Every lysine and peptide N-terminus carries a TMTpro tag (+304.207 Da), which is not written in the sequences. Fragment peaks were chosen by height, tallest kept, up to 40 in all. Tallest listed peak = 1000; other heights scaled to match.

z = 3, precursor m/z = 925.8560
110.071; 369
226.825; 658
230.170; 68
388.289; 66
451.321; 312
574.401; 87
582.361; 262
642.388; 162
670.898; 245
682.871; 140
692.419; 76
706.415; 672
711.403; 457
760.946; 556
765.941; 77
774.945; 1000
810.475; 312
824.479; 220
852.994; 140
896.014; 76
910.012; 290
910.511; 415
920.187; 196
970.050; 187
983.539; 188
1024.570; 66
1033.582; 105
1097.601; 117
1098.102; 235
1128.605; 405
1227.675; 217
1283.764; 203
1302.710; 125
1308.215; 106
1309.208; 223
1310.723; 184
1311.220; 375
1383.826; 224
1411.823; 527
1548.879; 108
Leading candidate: LRPGAELLEGAHVGNFVEMK (99%)
PTMs: only the fixed ones
Elemental formula: C112[13C]14H205N29[15N]4O34S
Share of listed intensity explained: 73%
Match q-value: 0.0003
Measured neutral mass: 2774.546 Da
Residues the ladder does not order: L1-R2, P3-E9
Peak identities:
451.321: y1
582.361: y2
711.403: y3
810.475: y4
1128.605: y7
1227.675: y8
682.871: y9 2+
574.401: b2
1283.764: b9
642.388: b9 2+
670.898: b10 2+
1411.823: b11
706.415: b11 2+
1548.879: b12
774.945: b12 2+
824.479: b13 2+
852.994: b14 2+
910.012: b15 2+
983.539: b16 2+
1097.601: b18 2+
765.941: b12-H2O 2+
1024.570: b17-NH3 2+
1383.826: a11
920.187: precursor-NH3 3+
110.071: H immonium
910.511: b15 2+ isotope
1098.102: b18 2+ isotope

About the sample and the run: The proteins underwent trypsin digestion. Acquisition was done on Orbitrap Fusion Lumos.